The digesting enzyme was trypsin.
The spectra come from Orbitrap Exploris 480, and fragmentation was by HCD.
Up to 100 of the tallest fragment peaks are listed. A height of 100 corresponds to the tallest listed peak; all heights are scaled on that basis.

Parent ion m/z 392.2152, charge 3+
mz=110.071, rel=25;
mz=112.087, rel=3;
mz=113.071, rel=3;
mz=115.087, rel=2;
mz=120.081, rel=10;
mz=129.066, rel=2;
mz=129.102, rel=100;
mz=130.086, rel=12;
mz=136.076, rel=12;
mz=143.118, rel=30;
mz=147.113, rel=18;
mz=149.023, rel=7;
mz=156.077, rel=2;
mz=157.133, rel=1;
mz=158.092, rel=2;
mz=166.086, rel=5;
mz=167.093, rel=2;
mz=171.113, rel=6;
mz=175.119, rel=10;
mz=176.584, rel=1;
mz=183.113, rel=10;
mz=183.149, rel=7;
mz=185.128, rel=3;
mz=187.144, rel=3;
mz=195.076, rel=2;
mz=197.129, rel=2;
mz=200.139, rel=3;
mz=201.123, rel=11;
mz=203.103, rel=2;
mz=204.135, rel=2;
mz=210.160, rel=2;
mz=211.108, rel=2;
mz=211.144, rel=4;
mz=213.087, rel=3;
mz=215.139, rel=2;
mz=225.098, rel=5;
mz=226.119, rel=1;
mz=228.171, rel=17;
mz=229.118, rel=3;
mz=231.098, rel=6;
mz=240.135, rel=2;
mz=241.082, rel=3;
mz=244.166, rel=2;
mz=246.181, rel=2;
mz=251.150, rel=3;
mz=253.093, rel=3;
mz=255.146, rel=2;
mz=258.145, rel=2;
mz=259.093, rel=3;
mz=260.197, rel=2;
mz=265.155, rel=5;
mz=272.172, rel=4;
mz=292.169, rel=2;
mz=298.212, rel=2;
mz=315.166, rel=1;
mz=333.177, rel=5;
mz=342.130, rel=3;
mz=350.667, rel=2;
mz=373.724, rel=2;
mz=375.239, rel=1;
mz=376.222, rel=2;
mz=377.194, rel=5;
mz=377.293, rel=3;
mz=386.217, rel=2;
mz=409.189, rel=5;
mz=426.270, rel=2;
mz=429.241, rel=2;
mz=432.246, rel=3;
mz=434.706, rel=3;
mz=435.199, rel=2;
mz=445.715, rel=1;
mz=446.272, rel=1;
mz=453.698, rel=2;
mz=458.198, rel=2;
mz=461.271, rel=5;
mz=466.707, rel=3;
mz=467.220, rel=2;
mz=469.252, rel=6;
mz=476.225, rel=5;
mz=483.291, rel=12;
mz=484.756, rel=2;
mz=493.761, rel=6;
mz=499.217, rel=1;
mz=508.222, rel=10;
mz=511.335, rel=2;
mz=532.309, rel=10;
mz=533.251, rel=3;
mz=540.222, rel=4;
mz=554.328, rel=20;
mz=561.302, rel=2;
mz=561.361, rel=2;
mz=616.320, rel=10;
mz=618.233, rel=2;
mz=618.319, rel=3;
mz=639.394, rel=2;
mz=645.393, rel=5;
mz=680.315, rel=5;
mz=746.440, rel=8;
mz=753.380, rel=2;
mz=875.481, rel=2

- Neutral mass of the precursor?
  In daltons, 1173.624, from (m/z − 1.00728) × 3.

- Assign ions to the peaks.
  147.113  y1
333.177  y3
167.093  y3 2+
461.271  y4
532.309  y5
645.393  y6
746.440  y7
373.724  y7 2+
875.481  y8
171.113  b2
129.102  y1-H2O
130.086  y1-NH3
258.145  y2-H2O
315.166  y3-H2O
429.241  y8-H2O 2+
493.761  y9-H2O 2+
143.118  a2

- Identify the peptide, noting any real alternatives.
  AVEETLAKGEK [0.99]

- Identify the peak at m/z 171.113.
  The signal at m/z 171.113 is annotated b2: the first 2 residues (AV), charge 1+.

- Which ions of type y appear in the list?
  y1, y3, y4, y5, y6, y7 and y8.